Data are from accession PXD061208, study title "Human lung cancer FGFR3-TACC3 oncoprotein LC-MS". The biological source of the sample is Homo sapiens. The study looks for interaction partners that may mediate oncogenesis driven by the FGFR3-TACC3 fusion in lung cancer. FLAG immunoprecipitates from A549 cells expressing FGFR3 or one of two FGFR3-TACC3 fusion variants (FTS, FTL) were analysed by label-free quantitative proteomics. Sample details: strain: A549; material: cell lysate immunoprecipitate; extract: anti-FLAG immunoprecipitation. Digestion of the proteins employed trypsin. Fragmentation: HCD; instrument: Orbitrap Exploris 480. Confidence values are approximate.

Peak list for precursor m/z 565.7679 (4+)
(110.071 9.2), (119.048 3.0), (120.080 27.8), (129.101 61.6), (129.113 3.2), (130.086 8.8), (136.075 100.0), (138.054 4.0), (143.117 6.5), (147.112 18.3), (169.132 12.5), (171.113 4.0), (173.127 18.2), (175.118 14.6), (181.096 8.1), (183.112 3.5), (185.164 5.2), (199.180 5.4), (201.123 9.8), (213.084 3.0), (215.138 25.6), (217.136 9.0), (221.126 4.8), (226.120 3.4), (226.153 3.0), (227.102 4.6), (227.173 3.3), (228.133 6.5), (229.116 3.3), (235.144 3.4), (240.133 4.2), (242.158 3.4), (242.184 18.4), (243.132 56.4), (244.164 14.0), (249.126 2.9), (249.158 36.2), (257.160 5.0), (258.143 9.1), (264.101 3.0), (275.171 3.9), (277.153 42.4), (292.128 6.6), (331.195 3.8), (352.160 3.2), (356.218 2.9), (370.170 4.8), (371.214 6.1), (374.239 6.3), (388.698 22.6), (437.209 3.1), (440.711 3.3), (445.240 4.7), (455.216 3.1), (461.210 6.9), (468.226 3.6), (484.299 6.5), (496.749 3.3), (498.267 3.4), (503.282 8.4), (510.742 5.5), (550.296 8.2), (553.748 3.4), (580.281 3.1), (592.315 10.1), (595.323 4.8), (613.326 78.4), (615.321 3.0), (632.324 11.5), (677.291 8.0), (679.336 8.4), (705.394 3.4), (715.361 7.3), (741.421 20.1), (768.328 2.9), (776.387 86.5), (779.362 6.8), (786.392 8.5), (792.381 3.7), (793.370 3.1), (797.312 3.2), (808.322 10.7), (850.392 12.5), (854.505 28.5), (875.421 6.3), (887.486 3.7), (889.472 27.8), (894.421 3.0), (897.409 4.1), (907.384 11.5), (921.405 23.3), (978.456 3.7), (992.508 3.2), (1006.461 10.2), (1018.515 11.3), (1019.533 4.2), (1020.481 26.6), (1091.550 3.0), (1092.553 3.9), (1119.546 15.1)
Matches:
1) IMDRFEEVVYQAM(+15.99)EEVQK [99%]
PTMs: oxidation on M13; Calculated mass: 2259.0552 Da; Precursor mass error: -5.6 ppm; Cleavages seen: 11 of 17; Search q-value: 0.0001; Stretches of unproven order: I1-E7
Assigned peaks: Imm-F at 120.080, y1-H2O at 129.101, Imm-R at 129.113, y1-NH3 at 130.086, Imm-Y at 136.075, y1 at 147.112, a2 at 217.136, y2-H2O at 257.160, y2-NH3 at 258.143, y2 at 275.171, y3 at 374.239, b7++ at 461.210, y4 at 503.282, b8++ at 510.742, y5 at 632.324, y6-CH4SO at 715.361, y6 at 779.362, y7 at 850.392, b7 at 921.405, y8 at 978.456, b8 at 1020.481, a9 at 1091.550, a9 isotope at 1092.553, b9 at 1119.546